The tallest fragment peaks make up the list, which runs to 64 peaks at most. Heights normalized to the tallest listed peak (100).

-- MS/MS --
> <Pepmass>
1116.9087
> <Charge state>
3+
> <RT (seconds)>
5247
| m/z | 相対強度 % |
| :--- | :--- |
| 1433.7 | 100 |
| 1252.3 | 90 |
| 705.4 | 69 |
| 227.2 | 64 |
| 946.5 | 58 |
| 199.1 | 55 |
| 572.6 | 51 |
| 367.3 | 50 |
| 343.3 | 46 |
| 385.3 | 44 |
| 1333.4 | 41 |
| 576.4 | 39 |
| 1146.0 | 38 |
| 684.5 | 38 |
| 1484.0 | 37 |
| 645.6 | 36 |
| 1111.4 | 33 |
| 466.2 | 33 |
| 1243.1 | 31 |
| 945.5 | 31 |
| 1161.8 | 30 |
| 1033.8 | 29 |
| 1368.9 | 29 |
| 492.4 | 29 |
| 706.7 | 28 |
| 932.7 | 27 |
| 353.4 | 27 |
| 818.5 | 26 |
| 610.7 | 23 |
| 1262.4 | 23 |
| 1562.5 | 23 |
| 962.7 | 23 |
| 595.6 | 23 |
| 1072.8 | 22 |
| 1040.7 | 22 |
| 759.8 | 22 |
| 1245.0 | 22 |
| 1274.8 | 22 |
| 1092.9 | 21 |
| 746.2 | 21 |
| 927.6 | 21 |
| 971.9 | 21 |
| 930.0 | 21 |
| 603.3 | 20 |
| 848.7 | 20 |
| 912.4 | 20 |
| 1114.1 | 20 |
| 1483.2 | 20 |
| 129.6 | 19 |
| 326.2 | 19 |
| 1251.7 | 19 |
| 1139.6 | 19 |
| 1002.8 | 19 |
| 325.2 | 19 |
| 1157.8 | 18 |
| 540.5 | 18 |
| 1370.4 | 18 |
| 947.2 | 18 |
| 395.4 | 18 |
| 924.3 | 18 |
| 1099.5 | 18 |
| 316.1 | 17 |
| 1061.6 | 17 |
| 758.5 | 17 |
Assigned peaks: y(5) (576.4); y(6) (705.4); y(6)++ (353.4); y(7) (818.5); y(8) (946.5); y(9) (1033.8); y(10) (1161.8); y(11) (1274.8); y(20)++ (1146.0); y(22)++ (1251.7); y(23)++ (1333.4); y(24)++ (1368.9); y(25)++ (1433.7); y(26)++ (1483.2); b(2) (227.2); b(4) (385.3); b(7) (684.5); b(18)++ (1002.8); b(4)-H2O (367.3); b(6)-H2O (595.6); a(2) (199.1); parent-H2O+++ (1111.4)
Proposed peptide: LLASVEAYPDLKSNQNFLALQSQLEGTENR (confident)
PTMs: none; Calculated monoisotopic mass: 3347.6997 Da; Precursor mass error: +1.3 ppm; Matched intensity: 45%; Bonds covered: 15 of 29; Precursor neutral mass: 3347.704 Da; Stretches of unproven order: A3-S4, P9-D10, L11-L18, G26-R30

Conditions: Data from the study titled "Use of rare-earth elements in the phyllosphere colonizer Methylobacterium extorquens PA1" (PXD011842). Source species: Methylorubrum extorquens PA1. Digestion enzyme: trypsin. The instrument in this experiment was Orbitrap Fusion; ions were fragmented by HCD. The fragment scans are low resolution (about ±0.5 m/z).